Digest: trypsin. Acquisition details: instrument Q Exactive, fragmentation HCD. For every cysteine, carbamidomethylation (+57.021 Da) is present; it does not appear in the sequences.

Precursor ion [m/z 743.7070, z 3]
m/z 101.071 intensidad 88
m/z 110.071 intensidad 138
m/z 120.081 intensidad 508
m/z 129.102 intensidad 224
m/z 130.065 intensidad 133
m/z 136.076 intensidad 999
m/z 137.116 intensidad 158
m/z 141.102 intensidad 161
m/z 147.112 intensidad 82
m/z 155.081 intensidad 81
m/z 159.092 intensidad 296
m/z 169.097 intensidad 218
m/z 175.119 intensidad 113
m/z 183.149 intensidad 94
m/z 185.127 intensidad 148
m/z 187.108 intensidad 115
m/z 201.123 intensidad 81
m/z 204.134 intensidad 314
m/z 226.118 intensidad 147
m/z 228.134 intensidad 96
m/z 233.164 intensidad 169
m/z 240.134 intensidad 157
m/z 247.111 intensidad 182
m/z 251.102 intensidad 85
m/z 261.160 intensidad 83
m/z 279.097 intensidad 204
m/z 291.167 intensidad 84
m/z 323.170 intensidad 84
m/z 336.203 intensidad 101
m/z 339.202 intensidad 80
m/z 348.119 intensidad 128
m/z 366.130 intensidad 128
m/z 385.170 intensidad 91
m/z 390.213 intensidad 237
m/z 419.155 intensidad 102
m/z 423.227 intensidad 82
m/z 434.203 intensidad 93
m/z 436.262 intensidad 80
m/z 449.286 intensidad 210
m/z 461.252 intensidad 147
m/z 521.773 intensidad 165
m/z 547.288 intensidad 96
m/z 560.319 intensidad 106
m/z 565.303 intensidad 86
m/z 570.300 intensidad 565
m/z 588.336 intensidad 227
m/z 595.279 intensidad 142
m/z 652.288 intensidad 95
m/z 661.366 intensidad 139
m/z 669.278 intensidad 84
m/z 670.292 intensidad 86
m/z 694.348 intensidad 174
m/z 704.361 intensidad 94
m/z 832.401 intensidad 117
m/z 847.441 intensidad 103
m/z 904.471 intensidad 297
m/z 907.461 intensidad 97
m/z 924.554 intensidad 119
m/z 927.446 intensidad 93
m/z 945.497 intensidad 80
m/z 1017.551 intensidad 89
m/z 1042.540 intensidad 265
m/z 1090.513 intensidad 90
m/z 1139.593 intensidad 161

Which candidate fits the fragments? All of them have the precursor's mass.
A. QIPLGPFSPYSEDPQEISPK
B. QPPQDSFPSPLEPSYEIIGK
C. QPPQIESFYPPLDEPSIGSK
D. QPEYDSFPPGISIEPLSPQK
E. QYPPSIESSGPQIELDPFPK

The answer is C, QPPQIESFYPPLDEPSIGSK. Looking at matched b and y ions, we get 2 for A, 4 for B, 13 for C, 2 for D and 2 for E.

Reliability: 98%
Fragment assignments:
147.112,y1
291.167,y3
588.336,y6
832.401,y8
945.497,y9
1042.540,y10
521.773,y10(2+)
1139.593,y11
570.300,y11(2+)
226.118,b2
323.170,b3
927.446,b8
1090.513,b9
129.102,y1-H2O
434.203,b4-NH3
547.288,b5-NH3
101.071,a1
339.202,PQI internal
120.081,F immonium
136.076,Y immonium